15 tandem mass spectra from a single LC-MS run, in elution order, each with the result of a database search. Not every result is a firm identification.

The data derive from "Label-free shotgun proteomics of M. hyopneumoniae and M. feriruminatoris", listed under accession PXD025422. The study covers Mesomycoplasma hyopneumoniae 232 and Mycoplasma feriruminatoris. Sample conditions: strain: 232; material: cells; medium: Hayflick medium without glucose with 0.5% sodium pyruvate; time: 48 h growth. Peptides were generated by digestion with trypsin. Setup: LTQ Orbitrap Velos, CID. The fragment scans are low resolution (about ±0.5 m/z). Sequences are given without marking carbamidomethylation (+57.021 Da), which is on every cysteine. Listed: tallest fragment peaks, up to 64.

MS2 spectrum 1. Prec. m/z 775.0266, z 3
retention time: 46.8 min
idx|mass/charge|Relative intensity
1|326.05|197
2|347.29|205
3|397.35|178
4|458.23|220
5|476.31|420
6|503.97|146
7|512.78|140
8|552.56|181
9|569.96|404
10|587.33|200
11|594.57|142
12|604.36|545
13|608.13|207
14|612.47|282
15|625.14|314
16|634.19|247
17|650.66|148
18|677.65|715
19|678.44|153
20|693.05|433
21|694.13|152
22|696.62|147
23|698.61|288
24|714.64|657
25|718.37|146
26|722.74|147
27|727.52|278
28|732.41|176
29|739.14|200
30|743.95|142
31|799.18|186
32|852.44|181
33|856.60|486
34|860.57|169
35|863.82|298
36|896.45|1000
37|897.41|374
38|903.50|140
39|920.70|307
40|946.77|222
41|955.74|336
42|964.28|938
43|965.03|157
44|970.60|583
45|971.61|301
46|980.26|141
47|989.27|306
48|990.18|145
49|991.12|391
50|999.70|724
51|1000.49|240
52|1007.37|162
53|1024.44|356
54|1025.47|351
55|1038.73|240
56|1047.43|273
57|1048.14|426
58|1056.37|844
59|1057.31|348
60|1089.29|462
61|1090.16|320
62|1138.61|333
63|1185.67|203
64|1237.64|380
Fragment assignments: 347.29 y3 | 476.31 y4 | 604.36 y5 | 896.45 y7 | 1024.44 y8 | 512.78 y8^2 | 1138.61 y9 | 569.96 y9^2 | 634.19 y10^2 | 677.65 y11^2 | 799.18 y14^2 | 856.60 y15^2 | 920.70 y16^2 | 964.28 y17^2 | 999.70 y18^2 | 1056.37 y19^2 | 397.35 b4 | 612.47 b6 | 727.52 b7 | 970.60 b10 | 1185.67 b12 | 650.66 b13^2 | 714.64 b14^2 | 860.57 b16^2 | 989.27 b18^2 | 1089.29 b20^2 | 458.23 y4-18 | 587.33 y5-17 | 980.26 b18-18^2 | 897.41 y7 M+1 | 971.61 b10 M+1
Putative peptide: VILASQN[+0.9840]GGESQNQEYQEAEK (prob. 90%)
Precursor mass error: -1.4 ppm
Bond coverage: 15 of 20
Precursor neutral mass: 2322.058 Da
Residues whose order the peaks leave open: V1-I2, G8-E10, E15-Y16, A19-E20

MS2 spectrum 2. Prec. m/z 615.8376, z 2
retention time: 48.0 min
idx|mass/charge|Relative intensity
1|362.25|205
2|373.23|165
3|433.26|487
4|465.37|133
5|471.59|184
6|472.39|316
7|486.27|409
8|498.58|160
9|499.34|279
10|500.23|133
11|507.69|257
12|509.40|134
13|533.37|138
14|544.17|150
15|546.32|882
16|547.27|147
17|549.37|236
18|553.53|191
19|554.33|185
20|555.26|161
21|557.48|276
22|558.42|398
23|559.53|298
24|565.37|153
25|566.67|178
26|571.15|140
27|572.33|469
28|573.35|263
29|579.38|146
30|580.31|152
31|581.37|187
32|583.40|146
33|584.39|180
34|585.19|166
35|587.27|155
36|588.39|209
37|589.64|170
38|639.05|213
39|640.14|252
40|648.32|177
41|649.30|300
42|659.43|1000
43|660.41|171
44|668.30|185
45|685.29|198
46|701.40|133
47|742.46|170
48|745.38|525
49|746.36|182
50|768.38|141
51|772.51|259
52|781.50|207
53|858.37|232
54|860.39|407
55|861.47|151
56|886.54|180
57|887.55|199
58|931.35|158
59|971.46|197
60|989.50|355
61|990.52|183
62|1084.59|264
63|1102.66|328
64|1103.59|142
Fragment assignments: 362.25 y3 | 433.26 y4 | 546.32 y5 | 659.43 y6 | 772.51 y7 | 886.54 y8 | 565.37 y10^2 | 572.33 b5 | 685.29 b6 | 1084.59 b10 | 668.30 b6-17 | 547.27 y5 M+1 | 660.41 y6 M+1
Putative peptide: TN[+0.9840]QNLILAQSK (prob. 95%)
Precursor mass error: -0.7 ppm
Bond coverage: 8 of 10
Precursor neutral mass: 1229.661 Da
Residues whose order the peaks leave open: N2-Q3, Q9-S10

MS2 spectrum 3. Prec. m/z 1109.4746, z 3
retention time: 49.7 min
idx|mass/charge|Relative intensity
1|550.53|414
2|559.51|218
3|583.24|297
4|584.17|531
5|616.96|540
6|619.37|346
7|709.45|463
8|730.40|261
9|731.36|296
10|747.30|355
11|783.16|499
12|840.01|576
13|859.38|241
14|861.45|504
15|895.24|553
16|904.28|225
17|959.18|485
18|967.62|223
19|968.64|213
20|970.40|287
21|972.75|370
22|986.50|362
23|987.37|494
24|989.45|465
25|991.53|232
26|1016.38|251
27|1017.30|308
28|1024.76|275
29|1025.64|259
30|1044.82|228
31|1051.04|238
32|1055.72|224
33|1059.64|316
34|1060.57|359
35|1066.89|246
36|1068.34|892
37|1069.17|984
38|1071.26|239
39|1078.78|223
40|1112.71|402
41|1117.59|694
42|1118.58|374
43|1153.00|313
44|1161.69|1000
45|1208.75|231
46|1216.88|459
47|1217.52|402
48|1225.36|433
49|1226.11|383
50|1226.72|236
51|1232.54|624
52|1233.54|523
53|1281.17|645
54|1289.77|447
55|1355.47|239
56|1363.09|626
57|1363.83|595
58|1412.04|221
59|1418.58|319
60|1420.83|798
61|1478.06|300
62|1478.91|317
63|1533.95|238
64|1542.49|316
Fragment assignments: 619.37 y5 | 747.30 y6 | 861.45 y7 | 989.45 y8 | 1117.59 y9 | 559.51 y9^2 | 1232.54 y10 | 616.96 y10^2 | 904.28 y15^2 | 1069.17 y18^2 | 1112.71 y19^2 | 1226.11 y21^2 | 1363.83 y23^2 | 1478.91 y25^2 | 1542.49 y26^2 | 1066.89 y27^3 | 1533.95 y26-18^2 | 583.24 b5-18 | 731.36 b6-17 | 859.38 b7-17 | 730.40 y6-17 or b6-18 | 986.50 y25^3 or b8-18 | 1118.58 y9 M+1
Putative peptide: QNQDDFQQVSSNQQN[+0.9840]FGQN[+0.9840]QQNQSGYHR (prob. 20%); alternatively QNQDDFQQVSSNQQNFGQ[+0.9840]N[+0.9840]QQNQSGYHR (prob. 15%); alternatively QNQDDFQQVSSN[+0.9840]QQNFGQN[+0.9840]QQNQSGYHR (prob. 10%); alternatively QNQDDFQQVSSNQQNFGQN[+0.9840]Q[+0.9840]QNQSGYHR (prob. 10%)
Precursor neutral mass: 3325.402 Da

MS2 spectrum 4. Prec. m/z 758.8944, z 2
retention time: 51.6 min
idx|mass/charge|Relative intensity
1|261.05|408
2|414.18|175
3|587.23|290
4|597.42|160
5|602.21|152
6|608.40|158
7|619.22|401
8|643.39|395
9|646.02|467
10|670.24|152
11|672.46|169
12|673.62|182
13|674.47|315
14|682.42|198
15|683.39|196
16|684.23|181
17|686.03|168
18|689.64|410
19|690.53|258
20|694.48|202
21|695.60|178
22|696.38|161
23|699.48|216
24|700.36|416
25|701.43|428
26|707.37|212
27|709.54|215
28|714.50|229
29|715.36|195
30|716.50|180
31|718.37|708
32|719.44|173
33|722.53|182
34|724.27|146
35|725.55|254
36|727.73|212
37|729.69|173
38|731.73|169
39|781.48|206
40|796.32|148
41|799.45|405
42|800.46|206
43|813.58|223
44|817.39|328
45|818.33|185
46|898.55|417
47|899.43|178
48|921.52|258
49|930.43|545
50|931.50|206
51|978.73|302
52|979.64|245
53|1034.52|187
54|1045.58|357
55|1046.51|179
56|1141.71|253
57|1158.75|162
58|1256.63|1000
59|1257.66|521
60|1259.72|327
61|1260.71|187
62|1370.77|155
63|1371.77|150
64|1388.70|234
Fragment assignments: 261.05 y2 | 619.22 y5 | 718.37 y6 | 817.39 y7 | 930.43 y8 | 1045.58 y9 | 1259.72 y11 | 1388.70 y12 | 587.23 b5 | 700.36 b6 | 799.45 b7 | 898.55 b8 | 1256.63 b11 | 1370.77 b12 | 602.21 y5-17 | 682.42 b6-18 | 781.48 b7-18 | 686.03 b12^2 or y12-18^2 | 719.44 y6 M+1 | 800.46 b7 M+1 | 818.33 y7 M+1 | 899.43 b8 M+1 | 931.50 y8 M+1 | 1046.51 y9 M+1 | 1257.66 b11 M+1 | 1260.71 y11 M+1 | 1371.77 b12 M+1
Putative peptide: KETLDLVVNEN[+0.9840]NK (prob. 98%)
Precursor mass error: -2.5 ppm
Bond coverage: 9 of 12
Precursor neutral mass: 1515.774 Da
Residues whose order the peaks leave open: T3-L4, N9-N11

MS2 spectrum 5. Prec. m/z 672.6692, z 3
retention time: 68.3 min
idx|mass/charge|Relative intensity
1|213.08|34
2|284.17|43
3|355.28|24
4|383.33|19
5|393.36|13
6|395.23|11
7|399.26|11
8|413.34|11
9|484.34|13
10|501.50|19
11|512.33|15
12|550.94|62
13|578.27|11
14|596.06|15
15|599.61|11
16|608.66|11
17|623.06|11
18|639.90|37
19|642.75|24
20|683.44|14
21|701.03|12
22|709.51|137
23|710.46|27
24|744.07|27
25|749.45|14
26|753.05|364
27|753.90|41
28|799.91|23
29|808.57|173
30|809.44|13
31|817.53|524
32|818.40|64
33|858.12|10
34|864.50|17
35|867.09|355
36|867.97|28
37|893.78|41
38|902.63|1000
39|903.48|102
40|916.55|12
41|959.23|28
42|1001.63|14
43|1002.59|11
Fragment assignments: 550.94 y9^2 | 709.51 y12^2 | 753.05 y13^2 | 817.53 y14^2 | 867.09 y15^2 | 902.63 y16^2 | 959.23 y17^2 | 639.90 y17^3 | 213.08 b2 | 284.17 b3 | 642.75 y11-18^2 | 744.07 y13-18^2 | 808.57 y14-18^2 | 355.28 a4
Putative peptide: VLAVESN[+0.9840]SDVHDQIDFVK (prob. 90%)
Precursor mass error: +0.5 ppm
Bond coverage: 7 of 17
Precursor neutral mass: 2014.986 Da
Residues whose order the peaks leave open: N7-D9, V10-K18

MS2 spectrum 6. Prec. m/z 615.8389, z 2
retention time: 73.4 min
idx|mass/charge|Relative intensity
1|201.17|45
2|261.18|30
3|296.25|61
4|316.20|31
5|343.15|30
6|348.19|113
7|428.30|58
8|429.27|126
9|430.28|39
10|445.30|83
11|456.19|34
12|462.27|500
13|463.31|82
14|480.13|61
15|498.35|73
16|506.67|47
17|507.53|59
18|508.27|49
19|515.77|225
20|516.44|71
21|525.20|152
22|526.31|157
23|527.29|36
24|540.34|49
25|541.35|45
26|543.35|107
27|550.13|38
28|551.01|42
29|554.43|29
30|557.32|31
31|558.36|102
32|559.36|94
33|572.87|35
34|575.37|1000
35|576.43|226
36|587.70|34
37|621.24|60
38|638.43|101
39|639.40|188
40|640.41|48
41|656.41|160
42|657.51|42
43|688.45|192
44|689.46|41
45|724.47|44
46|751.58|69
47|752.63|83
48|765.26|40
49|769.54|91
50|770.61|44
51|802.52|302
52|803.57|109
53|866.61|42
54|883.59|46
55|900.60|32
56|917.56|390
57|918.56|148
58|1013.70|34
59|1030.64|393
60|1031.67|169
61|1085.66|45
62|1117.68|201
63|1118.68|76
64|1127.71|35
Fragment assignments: 261.18 y2 | 348.19 y3 | 462.27 y4 | 575.37 y5 | 688.45 y6 | 802.52 y7 | 917.56 y8 | 1030.64 y9 | 515.77 y9^2 | 1117.68 y10 | 201.17 b2 | 429.27 b4 | 543.35 b5 | 656.41 b6 | 769.54 b7 | 883.59 b8 | 445.30 y4-17 | 557.32 y5-18 | 558.36 y5-17 | 296.25 b3-18 | 526.31 b5-17 | 638.43 b6-18 | 639.40 b6-17 | 751.58 b7-18 | 866.61 b8-17 | 430.28 b4 M+1 | 463.31 y4 M+1 | 527.29 b5-17 M+1 | 576.43 y5 M+1 | 640.41 b6-17 M+1 | 657.51 b6 M+1 | 689.46 y6 M+1 | 770.61 b7 M+1 | 803.57 y7 M+1 | 918.56 y8 M+1 | 1031.67 y9 M+1 | 1118.68 y10 M+1
Putative peptide: ISLN[+0.9840]NIINSNK (prob. 75%); alternatively ISLNN[+0.9840]IINSNK (prob. 20%)
Precursor neutral mass: 1229.663 Da

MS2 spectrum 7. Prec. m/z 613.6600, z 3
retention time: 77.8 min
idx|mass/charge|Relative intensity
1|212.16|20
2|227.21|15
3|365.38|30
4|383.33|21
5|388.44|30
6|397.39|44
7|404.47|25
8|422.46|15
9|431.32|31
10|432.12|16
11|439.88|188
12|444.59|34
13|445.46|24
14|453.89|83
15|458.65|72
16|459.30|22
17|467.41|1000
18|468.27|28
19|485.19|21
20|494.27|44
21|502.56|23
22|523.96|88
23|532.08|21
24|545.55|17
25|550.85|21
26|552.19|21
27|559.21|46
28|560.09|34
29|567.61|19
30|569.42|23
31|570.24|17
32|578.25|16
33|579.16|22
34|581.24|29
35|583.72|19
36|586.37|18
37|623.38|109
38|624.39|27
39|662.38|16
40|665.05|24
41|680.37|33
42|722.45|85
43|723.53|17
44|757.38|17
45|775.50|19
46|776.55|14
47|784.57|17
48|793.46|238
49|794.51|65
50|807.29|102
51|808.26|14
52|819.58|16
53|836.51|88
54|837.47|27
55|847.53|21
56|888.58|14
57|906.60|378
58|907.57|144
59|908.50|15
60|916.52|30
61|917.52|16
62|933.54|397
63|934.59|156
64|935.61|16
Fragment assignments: 365.38 y3 | 494.27 y4 | 623.38 y5 | 722.45 y6 | 836.51 y7 | 933.54 y8 | 467.41 y8^2 | 523.96 y9^2 | 807.29 y14^2 | 793.46 b7 | 397.39 b7^2 | 906.60 b8 | 453.89 b8^2 | 502.56 b9^2 | 916.52 y8-17 | 624.39 y5 M+1 | 723.53 y6 M+1 | 794.51 b7 M+1 | 837.47 y7 M+1 | 907.57 b8 M+1 | 917.52 y8-17 M+1 | 934.59 y8 M+1
Putative peptide: LLVHN[+0.9840]SQLPNVEEFAK (prob. 90%); alternatively LLVHNSQ[+0.9840]LPNVEEFAK (prob. 5%)
Precursor mass error: +0.4 ppm
Bond coverage: 8 of 15
Precursor neutral mass: 1837.958 Da
Residues whose order the peaks leave open: V3-Q7, F14-K16

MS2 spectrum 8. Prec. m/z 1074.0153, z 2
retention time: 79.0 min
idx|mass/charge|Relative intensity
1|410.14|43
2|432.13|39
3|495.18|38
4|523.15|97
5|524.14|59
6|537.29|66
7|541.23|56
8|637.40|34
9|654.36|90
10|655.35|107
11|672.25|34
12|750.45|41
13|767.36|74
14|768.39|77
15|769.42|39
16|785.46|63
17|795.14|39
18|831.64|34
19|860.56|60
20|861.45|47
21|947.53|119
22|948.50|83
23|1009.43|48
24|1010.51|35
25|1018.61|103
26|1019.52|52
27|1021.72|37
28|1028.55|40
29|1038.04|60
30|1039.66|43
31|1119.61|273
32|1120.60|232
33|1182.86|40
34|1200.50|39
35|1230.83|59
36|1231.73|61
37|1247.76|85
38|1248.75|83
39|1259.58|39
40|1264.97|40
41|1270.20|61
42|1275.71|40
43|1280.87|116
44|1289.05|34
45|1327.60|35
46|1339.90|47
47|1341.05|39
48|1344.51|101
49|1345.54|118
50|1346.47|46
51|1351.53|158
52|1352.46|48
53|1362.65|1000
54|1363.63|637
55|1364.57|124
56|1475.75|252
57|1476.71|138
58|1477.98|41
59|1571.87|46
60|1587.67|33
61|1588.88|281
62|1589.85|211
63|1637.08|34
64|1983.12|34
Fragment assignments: 860.56 y7 | 947.53 y8 | 1018.61 y9 | 1119.61 y10 | 1247.76 y11 | 1362.65 y12 | 1475.75 y13 | 1588.88 y14 | 795.14 y14^2 | 672.25 b6 | 785.46 b7 | 1028.55 b9 | 1200.50 b11 | 1587.67 b14 | 1571.87 y14-17 | 541.23 b5-18 | 654.36 b6-18 | 655.35 b6-17 | 767.36 b7-18 | 768.39 b7-17 | 1983.12 b18-18 | 1259.58 a12 | 769.42 b7-17 M+1 | 948.50 y8 M+1 | 1019.52 y9 M+1 | 1120.60 y10 M+1 | 1248.75 y11 M+1 | 1363.63 y12 M+1 | 1476.71 y13 M+1 | 1589.85 y14 M+1
Putative peptide: ENDSILIN[+0.9840]QTASNWQDAVK (prob. 55%); alternatively ENDSILINQ[+0.9840]TASNWQDAVK (prob. 40%)
Precursor neutral mass: 2146.016 Da

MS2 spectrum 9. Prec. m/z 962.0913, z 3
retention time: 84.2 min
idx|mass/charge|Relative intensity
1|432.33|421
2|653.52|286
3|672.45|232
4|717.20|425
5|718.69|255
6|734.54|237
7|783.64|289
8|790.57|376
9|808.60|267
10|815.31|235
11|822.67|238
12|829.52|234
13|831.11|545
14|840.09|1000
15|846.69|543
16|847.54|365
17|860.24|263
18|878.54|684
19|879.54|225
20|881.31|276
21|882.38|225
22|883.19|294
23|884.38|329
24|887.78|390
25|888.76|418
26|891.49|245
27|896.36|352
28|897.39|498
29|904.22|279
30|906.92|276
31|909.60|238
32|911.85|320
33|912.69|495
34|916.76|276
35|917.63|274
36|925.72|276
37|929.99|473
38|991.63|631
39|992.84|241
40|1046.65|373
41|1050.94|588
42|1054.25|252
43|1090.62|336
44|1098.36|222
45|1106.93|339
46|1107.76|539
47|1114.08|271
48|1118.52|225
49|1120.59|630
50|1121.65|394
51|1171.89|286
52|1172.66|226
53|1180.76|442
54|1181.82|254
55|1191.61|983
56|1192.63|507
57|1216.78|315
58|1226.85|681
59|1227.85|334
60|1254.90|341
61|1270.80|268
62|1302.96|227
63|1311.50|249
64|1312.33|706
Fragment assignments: 432.33 y4 | 1050.94 y20^2 | 1107.76 y21^2 | 1254.90 y23^2 | 1312.33 y24^2 | 790.57 b14^2 | 897.39 b16^2 | 829.52 y8-18 | 653.52 y12^2 or b5-18
Putative peptide: NFDFFITADHGNAELTEDEN[+0.9840]GNPSTK (prob. 30%); alternatively N[+0.9840]FDFFITADHGNAELTEDENGNPSTK (prob. 15%); alternatively NFDFFITADHGN[+0.9840]AELTEDENGNPSTK (prob. 10%); alternatively NFDFFITADHGNAELTEDENGN[+0.9840]PSTK (prob. 5%)
Precursor neutral mass: 2883.252 Da

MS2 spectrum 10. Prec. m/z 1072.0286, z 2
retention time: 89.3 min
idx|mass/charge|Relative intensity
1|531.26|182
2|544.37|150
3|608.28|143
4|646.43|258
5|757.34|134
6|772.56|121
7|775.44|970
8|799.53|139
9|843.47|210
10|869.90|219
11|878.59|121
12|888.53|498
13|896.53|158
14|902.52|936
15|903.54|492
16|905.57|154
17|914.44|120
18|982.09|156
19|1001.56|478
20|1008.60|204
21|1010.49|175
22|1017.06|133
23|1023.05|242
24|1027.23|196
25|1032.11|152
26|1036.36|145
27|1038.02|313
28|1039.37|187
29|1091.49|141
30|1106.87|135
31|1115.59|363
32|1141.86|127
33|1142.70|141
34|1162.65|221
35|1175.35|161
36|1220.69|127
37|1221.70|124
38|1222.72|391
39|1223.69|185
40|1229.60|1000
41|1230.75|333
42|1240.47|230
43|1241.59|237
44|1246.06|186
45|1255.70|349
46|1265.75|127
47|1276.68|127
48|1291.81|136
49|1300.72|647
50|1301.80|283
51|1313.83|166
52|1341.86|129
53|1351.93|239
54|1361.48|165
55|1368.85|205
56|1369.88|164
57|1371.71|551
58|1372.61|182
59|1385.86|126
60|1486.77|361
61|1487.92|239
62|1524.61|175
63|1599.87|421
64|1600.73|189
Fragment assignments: 531.26 y4 | 646.43 y5 | 775.44 y6 | 888.53 y7 | 1001.56 y8 | 1115.59 y9 | 1229.60 y10 | 1300.72 y11 | 1371.71 y12 | 1486.77 y13 | 1599.87 y14 | 544.37 b5 | 772.56 b7 | 843.47 b8 | 914.44 b9 | 1142.70 b11 | 1255.70 b12 | 1368.85 b13 | 896.53 b9-18 | 1010.49 b10-18 | 1230.75 y10 M+1 | 1301.80 y11 M+1 | 1369.88 b13 M+1 | 1372.61 y12 M+1 | 1487.92 y13 M+1 | 1600.73 y14 M+1
Putative peptide: STQNILDAANNLIEN[+0.9840]NQNR (prob. 70%); alternatively STQNILDAANNLIENN[+0.9840]QNR (prob. 15%); alternatively STQNILDAANNLIENNQN[+0.9840]R (prob. 10%)
Precursor neutral mass: 2142.043 Da

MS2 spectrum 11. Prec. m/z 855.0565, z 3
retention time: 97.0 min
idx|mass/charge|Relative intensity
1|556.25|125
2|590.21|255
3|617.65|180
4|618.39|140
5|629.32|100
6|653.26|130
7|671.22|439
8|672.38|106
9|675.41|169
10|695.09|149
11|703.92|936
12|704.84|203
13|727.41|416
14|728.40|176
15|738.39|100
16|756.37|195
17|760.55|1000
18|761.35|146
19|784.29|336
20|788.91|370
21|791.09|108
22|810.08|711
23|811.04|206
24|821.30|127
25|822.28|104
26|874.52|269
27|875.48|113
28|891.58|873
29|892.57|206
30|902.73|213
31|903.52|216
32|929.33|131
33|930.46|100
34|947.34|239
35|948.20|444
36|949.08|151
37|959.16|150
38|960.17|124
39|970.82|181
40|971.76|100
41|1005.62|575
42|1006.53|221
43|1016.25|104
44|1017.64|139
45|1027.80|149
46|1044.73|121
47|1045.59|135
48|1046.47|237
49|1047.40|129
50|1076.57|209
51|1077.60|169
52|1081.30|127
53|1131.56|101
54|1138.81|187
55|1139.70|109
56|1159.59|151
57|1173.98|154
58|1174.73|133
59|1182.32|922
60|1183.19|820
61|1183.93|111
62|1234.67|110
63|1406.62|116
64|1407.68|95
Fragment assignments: 727.41 y6 | 874.52 y7 | 1076.57 y9 | 1234.67 y11 | 675.41 y12^2 | 1406.62 y13 | 703.92 y13^2 | 760.55 y14^2 | 810.08 y15^2 | 891.58 y16^2 | 948.20 y17^2 | 1081.30 y19^2 | 1138.81 y20^2 | 1182.32 y21^2 | 1044.73 b19^2 | 1005.62 y8 or y18^2 | 728.40 y6 M+1 | 875.48 y7 M+1 | 1077.60 y9 M+1 | 1407.68 y13 M+1
Putative peptide: SLSDEDLYVIGDSAAMFHNVTEK, carrying a sodium ion in place of a proton (+21.982 Da) at an undetermined site (prob. 90%)
Precursor neutral mass: 2562.148 Da

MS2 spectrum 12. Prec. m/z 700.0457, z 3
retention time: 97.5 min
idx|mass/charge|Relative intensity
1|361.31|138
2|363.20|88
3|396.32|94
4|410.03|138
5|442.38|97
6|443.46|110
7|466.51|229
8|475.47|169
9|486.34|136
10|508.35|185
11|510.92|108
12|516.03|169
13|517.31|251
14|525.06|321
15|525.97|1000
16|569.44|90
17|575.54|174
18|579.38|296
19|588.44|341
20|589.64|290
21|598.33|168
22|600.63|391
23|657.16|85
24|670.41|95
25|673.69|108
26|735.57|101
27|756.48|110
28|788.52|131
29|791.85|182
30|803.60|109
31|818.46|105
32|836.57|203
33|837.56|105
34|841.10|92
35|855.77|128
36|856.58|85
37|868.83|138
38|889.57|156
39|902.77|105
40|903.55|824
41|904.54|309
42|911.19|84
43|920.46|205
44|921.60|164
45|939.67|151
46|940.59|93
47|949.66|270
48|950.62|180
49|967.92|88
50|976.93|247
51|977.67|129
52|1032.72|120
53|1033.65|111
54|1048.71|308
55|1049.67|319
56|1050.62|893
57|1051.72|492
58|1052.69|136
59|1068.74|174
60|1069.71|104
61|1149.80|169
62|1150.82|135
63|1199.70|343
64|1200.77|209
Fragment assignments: 517.31 y4 | 588.44 y5 | 788.52 y7 | 903.55 y8 | 1050.62 y9 | 525.97 y9^2 | 1149.80 y10 | 575.54 y10^2 | 868.83 y15^2 | 363.20 b3 | 735.57 b6 | 836.57 b7 | 949.66 b8 | 475.47 b8^2 | 1048.71 b9 | 525.06 b9^2 | 598.33 b10^2 | 791.85 b14^2 | 855.77 b15^2 | 442.38 b4-18 | 818.46 b7-18 | 516.03 b9-18^2 | 911.19 b16-18^2 | 579.38 a5 | 837.56 b7 M+1 | 904.54 y8 M+1 | 950.62 b8 M+1 | 1051.72 y9 M+1 | 1150.82 y10 M+1
Putative peptide: KFSPFQTLVFN[+0.9840]SLAQEIK (prob. 99%)
Precursor mass error: +0.3 ppm
Bond coverage: 10 of 17
Precursor neutral mass: 2097.115 Da
Residues whose order the peaks leave open: K1-S3, P4-Q6, S12-L13, E16-K18

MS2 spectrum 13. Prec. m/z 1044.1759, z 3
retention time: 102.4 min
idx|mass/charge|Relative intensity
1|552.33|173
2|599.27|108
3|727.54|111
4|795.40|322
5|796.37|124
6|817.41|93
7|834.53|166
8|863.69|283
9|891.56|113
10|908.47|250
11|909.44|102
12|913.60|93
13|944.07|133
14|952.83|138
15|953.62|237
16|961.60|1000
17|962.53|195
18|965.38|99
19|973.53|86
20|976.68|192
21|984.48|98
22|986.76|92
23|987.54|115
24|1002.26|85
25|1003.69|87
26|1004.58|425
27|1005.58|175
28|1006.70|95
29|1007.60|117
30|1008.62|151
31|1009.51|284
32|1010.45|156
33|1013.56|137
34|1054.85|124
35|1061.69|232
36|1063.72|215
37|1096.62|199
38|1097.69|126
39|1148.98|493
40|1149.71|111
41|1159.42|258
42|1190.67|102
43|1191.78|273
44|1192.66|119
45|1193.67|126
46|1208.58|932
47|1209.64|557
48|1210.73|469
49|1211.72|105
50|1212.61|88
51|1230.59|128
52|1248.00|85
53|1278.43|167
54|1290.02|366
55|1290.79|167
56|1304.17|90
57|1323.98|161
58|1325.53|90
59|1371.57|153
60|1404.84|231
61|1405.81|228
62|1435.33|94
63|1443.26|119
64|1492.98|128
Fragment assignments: no assignments
Putative peptide: no peptide assigned
Precursor neutral mass: 3129.506 Da

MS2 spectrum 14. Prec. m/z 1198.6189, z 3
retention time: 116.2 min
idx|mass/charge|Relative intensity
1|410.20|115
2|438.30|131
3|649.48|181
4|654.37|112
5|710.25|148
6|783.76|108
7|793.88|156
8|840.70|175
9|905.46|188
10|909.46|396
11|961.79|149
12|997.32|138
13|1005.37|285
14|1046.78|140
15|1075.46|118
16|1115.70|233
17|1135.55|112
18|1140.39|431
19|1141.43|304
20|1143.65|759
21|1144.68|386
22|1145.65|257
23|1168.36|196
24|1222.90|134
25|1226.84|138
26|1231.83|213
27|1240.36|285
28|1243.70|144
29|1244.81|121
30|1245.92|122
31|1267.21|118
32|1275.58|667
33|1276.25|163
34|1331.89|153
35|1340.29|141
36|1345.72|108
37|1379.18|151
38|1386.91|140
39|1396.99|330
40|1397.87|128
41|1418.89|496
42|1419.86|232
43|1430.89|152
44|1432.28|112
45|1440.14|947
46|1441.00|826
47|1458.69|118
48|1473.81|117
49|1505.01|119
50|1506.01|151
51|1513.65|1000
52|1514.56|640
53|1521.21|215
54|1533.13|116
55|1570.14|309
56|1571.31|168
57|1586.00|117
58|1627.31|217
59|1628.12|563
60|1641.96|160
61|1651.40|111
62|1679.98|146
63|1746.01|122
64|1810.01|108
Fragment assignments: 649.48 y5 | 909.46 y7 | 1046.78 y8 | 1143.65 y9 | 1418.89 y12 | 710.25 y12^2 | 1810.01 y15 | 905.46 y15^2 | 1140.39 y20^2 | 1240.36 y22^2 | 1275.58 y23^2 | 1396.99 y25^2 | 1440.14 y26^2 | 1513.65 y27^2 | 1570.14 y28^2 | 1627.31 y29^2 | 1115.70 b11 | 1243.70 b12 | 1505.01 y27-18^2 | 438.30 b5-17 | 1641.96 b31-18^2 | 1144.68 y9 M+1 | 1244.81 b12 M+1 | 1419.86 y12 M+1
Putative peptide: IGGINLFSNQAQAGNVSLEN[+0.9840]FGSMPHFLIQNFK (prob. 70%); alternatively IGGINLFSNQAQAGN[+0.9840]VSLENFGSMPHFLIQNFK (prob. 15%)
Precursor neutral mass: 3592.835 Da

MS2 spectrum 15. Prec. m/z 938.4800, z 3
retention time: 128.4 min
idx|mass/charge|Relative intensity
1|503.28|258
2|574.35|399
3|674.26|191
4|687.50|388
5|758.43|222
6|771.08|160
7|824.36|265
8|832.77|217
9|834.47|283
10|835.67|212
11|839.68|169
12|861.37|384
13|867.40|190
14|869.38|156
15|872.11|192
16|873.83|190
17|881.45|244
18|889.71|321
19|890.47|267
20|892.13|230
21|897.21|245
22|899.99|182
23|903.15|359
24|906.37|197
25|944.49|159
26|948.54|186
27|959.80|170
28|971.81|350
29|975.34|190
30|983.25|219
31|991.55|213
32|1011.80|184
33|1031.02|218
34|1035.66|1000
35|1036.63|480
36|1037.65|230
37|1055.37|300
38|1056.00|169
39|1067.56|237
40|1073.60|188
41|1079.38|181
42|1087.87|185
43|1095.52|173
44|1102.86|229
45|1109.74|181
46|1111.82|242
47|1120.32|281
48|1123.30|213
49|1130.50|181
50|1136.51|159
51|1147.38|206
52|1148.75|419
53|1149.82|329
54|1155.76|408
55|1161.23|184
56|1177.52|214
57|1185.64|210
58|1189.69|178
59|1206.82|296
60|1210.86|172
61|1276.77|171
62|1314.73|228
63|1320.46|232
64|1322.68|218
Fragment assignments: 503.28 y4 | 574.35 y5 | 687.50 y6 | 834.47 y7 | 948.54 y8 | 1035.66 y9 | 1148.75 y10 | 1276.77 y11 | 1095.52 b9 | 889.71 b15^2 | 1120.32 b19^2 | 1155.76 b20^2 | 674.26 b6-17 | 1036.63 y9 M+1 | 1149.82 y10 M+1
Putative peptide: QGDENFKFEILSQQISNFIATVQR via the M+1 peak (prob. 80%)
Precursor neutral mass: 2812.418 Da (M+1 peak)